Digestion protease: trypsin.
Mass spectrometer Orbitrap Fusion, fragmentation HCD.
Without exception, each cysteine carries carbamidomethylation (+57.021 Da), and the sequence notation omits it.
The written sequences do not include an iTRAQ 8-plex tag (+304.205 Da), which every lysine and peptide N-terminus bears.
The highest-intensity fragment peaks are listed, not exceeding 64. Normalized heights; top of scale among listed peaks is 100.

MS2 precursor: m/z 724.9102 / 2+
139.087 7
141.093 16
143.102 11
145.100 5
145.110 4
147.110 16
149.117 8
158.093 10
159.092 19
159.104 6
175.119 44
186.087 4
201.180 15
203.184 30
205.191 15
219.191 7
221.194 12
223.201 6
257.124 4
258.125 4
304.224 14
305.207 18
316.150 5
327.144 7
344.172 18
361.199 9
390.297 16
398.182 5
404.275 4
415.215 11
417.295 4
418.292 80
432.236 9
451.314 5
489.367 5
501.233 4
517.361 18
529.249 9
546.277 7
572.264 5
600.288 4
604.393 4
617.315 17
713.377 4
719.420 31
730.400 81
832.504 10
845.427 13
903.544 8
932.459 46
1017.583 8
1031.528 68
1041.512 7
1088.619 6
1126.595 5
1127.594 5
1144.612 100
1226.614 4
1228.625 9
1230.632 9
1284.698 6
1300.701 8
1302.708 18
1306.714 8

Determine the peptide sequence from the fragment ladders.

The precursor is at m/z 724.9102, its charge is 2+, and its neutral mass is 1447.806 Da.

For the y series, read from the C-terminus and start from water plus a proton (19.018):
y1 175.119: +156.101 = R
y2 361.199: +186.080 = W
y3 432.236: +71.037 = A
y4 546.277: +114.041 = N
y5 617.315: +71.038 = A
y6 730.400: +113.085 = L/I
y7 845.427: +115.027 = D
y8 932.459: +87.032 = S
y9 1031.528: +99.069 = V
Final y -> MH+: 417.29 = L/I with the terminal +304.21

b ladder as read from the N-terminus, with a proton (1.007) as the base:
b1 418.292: +417.285 = L/I with the terminal +304.21
b2 517.361: +99.069 = V
b3 604.393: +87.032 = S
b4 719.420: +115.027 = D
b5 832.504: +113.084 = L/I
b6 903.544: +71.040 = A
b7 1017.583: +114.039 = N
b8 1088.619: +71.036 = A
Step from the last b ion to MH+ less water: 342.18 = a gap, perhaps R + W

Sequence matched: LVSDIANAWR (theoretical mass 1447.809 Da). Caveat: nothing in these steps tells L from I.

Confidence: confident
Fragment annotation:
- 158.09: y1-NH3
- 159.09: imm. W
- 175.12: y1
- 186.09: int AN
- 257.12: int ANA
- 258.13: int AW
- 316.15: int SDI
- 344.17: y2-NH3
- 361.20: y2
- 390.30: a1
- 415.22: y3-NH3
- 418.29: b1
- 432.24: y3
- 489.37: a2
- 517.36: b2
- 529.25: y4-NH3
- 546.28: y4
- 600.29: y5-NH3
- 604.39: b3
- 617.32: y5
- 713.38: y6-NH3
- 719.42: b4
- 730.40: y6
- 832.50: b5
- 845.43: y7
- 903.54: b6
- 932.46: y8
- 1017.58: b7
- 1031.53: y9
- 1088.62: b8